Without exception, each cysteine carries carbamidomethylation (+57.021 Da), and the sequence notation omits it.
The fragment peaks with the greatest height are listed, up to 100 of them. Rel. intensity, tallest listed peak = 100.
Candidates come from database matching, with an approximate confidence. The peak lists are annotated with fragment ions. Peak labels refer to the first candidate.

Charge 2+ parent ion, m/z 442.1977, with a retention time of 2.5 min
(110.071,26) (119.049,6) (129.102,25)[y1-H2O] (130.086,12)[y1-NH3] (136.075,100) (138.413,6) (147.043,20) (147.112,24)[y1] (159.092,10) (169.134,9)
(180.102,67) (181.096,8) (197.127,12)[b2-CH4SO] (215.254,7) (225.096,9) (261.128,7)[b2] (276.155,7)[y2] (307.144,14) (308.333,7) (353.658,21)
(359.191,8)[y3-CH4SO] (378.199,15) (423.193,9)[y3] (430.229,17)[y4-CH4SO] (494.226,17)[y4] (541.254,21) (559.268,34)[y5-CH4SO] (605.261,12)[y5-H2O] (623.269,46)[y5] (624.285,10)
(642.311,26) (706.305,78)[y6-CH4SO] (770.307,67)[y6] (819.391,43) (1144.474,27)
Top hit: IM(ox)EAM(ox)EK
Est. probability: 0.99
Not ruled out: none
Calculated mass: 882.3827 Da
Matched intensity: 45%
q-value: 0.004
Neutral mass: 882.381 Da

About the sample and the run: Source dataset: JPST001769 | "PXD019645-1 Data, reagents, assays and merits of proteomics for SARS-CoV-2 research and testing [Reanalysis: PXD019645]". The digest was prepared with trypsin. Mass spectrometer: Orbitrap Fusion Lumos.